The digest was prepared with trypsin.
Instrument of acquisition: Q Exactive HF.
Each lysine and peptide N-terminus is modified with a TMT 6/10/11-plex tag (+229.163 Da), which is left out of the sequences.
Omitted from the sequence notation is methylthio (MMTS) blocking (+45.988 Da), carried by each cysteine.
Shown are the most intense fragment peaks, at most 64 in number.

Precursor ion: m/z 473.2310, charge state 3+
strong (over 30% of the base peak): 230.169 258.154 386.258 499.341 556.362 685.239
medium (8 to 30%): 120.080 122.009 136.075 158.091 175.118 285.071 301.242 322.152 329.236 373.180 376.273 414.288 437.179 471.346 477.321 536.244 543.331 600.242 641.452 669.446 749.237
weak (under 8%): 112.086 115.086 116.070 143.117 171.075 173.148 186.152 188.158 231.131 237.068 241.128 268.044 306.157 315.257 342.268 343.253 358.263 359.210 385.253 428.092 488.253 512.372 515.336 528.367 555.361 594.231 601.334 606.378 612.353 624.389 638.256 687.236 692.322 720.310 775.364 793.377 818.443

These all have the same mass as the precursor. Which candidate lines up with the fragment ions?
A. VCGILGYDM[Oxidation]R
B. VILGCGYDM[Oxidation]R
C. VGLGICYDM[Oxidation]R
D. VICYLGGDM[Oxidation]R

C = VGLGICYDM[Oxidation]R.

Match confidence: very strong
What each peak is: y1+ (175.12), y2+ (322.15), y3+ (437.18), y4+ (600.24), y5+ (749.24), b1+ (329.24), b2+ (386.26), b3+ (499.34), b4+ (556.36), b5+ (669.45), b6+ (818.44), y1-NH3+ (158.09), y2-CH4SO+ (258.15), y3-CH4SO+ (373.18), y4-CH4SO+ (536.24), y5-CH4SO+ (685.24), a1+ (301.24), a2+ (358.26), a3+ (471.35), a4+ (528.37), a5+ (641.45), int(CYD) (428.09), Imm-R-NH3 (112.09), Imm-Y (136.08), intact tag (230.17)